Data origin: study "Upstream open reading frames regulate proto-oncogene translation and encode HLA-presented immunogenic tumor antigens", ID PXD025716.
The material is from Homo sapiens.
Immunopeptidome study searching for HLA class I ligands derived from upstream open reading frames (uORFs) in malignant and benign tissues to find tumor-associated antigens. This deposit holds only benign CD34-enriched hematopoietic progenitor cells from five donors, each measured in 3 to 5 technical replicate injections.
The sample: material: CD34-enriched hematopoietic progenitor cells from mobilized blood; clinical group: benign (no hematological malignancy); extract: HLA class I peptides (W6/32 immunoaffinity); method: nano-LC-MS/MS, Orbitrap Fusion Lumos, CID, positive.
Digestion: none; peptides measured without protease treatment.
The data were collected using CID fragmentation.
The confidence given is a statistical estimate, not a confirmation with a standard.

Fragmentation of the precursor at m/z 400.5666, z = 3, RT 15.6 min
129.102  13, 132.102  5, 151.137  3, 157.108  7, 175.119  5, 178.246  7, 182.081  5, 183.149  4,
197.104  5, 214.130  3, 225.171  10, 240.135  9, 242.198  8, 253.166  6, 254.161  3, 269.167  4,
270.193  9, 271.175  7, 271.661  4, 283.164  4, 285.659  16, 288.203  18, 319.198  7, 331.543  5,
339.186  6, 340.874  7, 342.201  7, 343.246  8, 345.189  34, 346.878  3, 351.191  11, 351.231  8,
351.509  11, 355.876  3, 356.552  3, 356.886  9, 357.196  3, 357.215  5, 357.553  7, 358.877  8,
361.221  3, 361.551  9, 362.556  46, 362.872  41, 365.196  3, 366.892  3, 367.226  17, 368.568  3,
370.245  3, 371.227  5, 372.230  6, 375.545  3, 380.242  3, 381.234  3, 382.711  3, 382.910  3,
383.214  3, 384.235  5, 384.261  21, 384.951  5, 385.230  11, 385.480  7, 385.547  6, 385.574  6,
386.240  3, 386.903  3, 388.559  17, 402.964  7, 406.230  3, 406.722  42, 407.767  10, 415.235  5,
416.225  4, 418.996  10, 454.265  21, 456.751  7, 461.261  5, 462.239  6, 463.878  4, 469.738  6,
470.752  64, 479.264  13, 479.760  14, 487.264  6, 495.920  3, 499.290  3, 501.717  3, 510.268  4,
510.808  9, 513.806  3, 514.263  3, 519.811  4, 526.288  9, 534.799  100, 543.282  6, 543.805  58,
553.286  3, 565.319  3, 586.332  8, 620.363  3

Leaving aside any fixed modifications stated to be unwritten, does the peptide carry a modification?
The answer is no.

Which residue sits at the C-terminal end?
L/I, leucine or isoleucine.

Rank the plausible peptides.
1. RRQEIEQKL, near certain, 99%

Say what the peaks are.
132.102 [y1+]; 157.108 [b2++]; 285.659 [b4++]; 342.201 [b5++]; 370.245 [y3-H2O+]; 371.227 [y3-NH3+]; 406.722 [b6++]; 462.239 [b7-NH3++]; 470.752 [b7++]; 499.290 [y4-H2O+]; 526.288 [b8-NH3++]; 534.799 [b8++]; 553.286 [b4-NH3+]

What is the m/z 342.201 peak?
At m/z 342.201: b5++, corresponding to the first 5 residues (RRQEI), charge 2+.

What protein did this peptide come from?
Pinin (PNN, Q9H307), residues 169 to 177.

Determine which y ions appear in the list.
y1.